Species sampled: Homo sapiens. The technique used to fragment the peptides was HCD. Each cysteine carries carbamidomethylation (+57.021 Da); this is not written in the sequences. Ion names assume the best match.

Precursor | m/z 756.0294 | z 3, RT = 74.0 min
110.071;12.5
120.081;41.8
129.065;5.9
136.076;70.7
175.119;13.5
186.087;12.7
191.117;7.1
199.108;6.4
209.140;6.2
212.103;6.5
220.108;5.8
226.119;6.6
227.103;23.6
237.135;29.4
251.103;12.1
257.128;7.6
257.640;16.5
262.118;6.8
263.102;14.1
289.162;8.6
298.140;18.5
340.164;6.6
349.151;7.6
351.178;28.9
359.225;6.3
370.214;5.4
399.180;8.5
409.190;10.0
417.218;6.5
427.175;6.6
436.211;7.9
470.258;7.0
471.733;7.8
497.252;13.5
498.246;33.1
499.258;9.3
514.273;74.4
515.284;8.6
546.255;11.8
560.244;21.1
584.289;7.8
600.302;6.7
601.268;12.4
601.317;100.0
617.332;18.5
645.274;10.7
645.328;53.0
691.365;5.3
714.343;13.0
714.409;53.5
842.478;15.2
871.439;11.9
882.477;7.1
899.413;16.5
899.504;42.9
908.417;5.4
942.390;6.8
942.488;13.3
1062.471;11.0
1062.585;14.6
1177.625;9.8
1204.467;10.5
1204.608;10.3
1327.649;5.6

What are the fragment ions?
175.119 is y1 +R, 289.162 is y2 +N, 417.218 is y3 +Q, 514.273 is y4 +P, 257.640 is y4++, 237.135 is b2 +VH, 351.178 is b3 +N, 498.246 is b4 +F, 436.211 is b7++ +FPE, 209.140 is a2, 186.087 is internal GQ, 199.108 is internal PE-CO, 226.119 is internal PQ, 227.103 is internal PE, 262.118 is internal NF, 263.102 is internal FD, 298.140 is internal PEA, 340.164 is internal PQN, 349.151 is internal YGQ, 399.180 is internal HNF, 409.190 is internal NFF, 110.071 is Imm-H, 120.081 is Imm-F, 136.076 is Imm-Y

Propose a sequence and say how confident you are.
- VHNFFPEAFDYGQLSPQNR: confident

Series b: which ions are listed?
b2, b3, b4 and b7.

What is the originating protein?
Smoothelin (SMTN, P53814), residues 838 to 856.

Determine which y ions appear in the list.
y1, y2, y3 and y4.